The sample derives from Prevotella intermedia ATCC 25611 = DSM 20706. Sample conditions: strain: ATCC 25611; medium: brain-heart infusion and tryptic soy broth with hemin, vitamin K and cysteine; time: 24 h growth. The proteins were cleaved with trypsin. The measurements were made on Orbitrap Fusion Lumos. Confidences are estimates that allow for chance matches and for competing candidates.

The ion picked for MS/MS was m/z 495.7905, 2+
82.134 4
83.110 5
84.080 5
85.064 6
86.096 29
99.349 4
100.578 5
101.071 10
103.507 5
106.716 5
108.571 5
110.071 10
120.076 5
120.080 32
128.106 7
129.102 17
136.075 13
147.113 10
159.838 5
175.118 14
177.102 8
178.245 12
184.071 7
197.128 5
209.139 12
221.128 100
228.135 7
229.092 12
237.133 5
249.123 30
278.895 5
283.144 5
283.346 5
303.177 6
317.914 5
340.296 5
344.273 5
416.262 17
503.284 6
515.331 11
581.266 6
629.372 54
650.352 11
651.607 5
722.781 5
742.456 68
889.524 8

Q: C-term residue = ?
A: R, that is, arginine.

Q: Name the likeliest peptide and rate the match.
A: TFLNVIQR
Est. probability: 99%
Other possibilities: -

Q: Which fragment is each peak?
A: 175.12: y1; 303.18: y2; 416.26: y3; 515.33: y4; 629.37: y5; 742.46: y6; 889.52: y7; 249.12: b2; 221.13: a2; 228.14: int. LN; 86.10: Imm-L/I; 101.07: Imm-Q; 120.08: Imm-F

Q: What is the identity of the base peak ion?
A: The peak at m/z 221.128 is a2: the first 2 residues (TF), charge 1+, minus CO.

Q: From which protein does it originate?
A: Sugar transferase (CTM58_02940, A0A2M8TT94), residues 177 to 184.

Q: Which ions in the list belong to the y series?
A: y1, y2, y3, y4, y5, y6 and y7.